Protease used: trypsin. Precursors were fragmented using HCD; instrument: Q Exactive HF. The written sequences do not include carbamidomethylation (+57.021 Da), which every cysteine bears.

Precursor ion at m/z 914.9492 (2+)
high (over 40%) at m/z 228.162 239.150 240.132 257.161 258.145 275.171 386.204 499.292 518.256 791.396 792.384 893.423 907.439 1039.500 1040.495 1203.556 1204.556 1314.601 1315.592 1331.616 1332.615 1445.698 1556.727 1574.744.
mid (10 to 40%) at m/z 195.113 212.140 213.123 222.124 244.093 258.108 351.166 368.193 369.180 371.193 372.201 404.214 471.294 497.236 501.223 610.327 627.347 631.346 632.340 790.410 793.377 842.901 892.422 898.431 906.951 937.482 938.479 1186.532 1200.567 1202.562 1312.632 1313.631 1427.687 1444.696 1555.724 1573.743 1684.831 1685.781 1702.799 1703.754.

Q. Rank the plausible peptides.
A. KQEIQYFTCLNEQK 0.99

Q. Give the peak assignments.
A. b3 at 386.20 | b2 at 257.16 | b2-NH3 at 240.13 | y4 at 518.26 | b2-H2O at 239.15 | y8 at 1039.50 | y2 at 275.17 | y2-NH3 at 258.15 | b4 at 499.29 | int(QEI) at 371.19 | y7 at 892.42 | b3-H2O at 368.19 | b5 at 627.35 | b3-NH3 at 369.18 | b6 at 790.41 | y5 at 631.35 | y9 at 1202.56 | a4 at 471.29 | y3 at 404.21 | b5-NH3 at 610.33 | b7 at 937.48 | y12-NH3 at 1555.72

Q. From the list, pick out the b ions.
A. b2, b3, b4, b5, b6 and b7.

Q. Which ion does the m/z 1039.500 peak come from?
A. The ion at m/z 1039.500 is y8, corresponding to the last 8 residues (FTCLNEQK), charge 1+.

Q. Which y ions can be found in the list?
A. y2, y3, y4, y5, y7, y8 and y9.

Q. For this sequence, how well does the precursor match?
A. Error in ppm: +0.7 (calculated m/z 914.9485).